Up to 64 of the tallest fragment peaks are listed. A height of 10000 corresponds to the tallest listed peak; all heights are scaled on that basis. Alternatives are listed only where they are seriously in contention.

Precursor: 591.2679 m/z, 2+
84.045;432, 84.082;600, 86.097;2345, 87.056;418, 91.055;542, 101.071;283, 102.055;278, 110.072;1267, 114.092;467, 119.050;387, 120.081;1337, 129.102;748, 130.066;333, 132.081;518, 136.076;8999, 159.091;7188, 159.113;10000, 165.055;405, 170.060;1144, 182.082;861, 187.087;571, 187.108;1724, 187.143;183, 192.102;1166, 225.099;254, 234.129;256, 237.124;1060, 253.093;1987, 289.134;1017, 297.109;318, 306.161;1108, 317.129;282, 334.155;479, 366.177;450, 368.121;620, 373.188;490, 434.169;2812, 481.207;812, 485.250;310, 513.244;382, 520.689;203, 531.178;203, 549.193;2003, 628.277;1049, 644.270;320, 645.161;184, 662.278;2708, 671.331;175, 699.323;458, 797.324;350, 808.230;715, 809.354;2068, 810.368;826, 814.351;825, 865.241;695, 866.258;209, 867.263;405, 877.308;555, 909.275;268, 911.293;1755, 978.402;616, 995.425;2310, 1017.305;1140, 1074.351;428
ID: SVWFLDHDY
Assignment confidence: 99%
Calculated mass: 1180.5189 Da; Mass error: +2.0 ppm; Bond coverage: 7 of 8; Protein match: 26S proteasome non-ATPase regulatory subunit 7 (PSMD7, P51665); Protein positions: 66-74; Neutral mass: 1180.521 Da; Residues the ladder does not order: S1-V2
Annotated peaks: {"86.097": "L/I immonium", "110.072": "H immonium", "120.081": "F immonium", "136.076": "Y immonium", "159.091": "W immonium", "159.113": "a2", "182.082": "y1", "187.108": "b2", "225.099": "internal DH-CO", "253.093": "internal DH", "297.109": "y2", "306.161": "internal WF-CO", "334.155": "internal WF", "366.177": "internal LDH", "368.121": "internal DHD", "373.188": "b3", "434.169": "y3", "481.207": "internal LDHD", "513.244": "internal FLDH", "531.178": "y4-H2O", "549.193": "y4", "644.270": "y5-H2O", "662.278": "y5", "809.354": "y6", "995.425": "y7"}

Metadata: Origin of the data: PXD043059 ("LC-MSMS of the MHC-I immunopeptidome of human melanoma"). Source species: Homo sapiens. Measurement was carried out with no protease digestion. The spectra were recorded on orbitrap.